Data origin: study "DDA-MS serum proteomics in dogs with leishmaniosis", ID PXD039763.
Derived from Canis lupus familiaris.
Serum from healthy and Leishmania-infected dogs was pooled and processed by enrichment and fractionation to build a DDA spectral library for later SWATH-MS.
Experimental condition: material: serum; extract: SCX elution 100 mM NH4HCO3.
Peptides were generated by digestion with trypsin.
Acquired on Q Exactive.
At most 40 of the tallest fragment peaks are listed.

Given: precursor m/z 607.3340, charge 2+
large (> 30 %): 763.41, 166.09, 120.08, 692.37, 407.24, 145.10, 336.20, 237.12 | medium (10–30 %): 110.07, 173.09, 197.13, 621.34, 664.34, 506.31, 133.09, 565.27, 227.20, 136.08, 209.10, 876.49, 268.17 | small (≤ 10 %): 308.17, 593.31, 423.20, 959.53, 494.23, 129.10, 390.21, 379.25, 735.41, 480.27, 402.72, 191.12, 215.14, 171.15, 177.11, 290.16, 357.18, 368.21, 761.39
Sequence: VVHAVDAALTAF
Certainty: firm, 99%
Also possible: none found
PTMs: none
Formula: C56H88N14O16
Calculated monoisotopic mass: 1212.6503 Da
Mass error: +2.6 ppm
Intensity explained: 82%
Cleavages seen: 9 of 11
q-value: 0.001
Protein match: Alpha-2-HS-glycoprotein (AHSG, A0A8C0P2U0)
Location: 160-171
Taxon: Canis lupus
Neutral mass: 1212.653 Da
Peptide ends: one end was not made by the enzyme
Order not fixed by the main ion series: V1-H3
Peak labels: 166.09 -> y(1) | 237.12 -> y(2) | 336.20 -> b(3) | 407.24 -> b(4) | 506.31 -> b(5) | 621.34 -> b(6) | 692.37 -> b(7) | 763.41 -> b(8) | 876.49 -> b(9) | 959.53 -> b(10)-H2O | 480.27 -> b(10)-H2O++ | 171.15 -> a(2) | 379.25 -> a(4) | 735.41 -> a(8) | 145.10 -> int(TA-CO) | 173.09 -> int(TA) | 197.13 -> int(LT-H2O) | 209.10 -> int(HA) | 215.14 -> int(LT) | 308.17 -> int(VHA) | 357.18 -> int(AVDA) | 423.20 -> int(HAVD) | 110.07 -> H immonium | 120.08 -> F immonium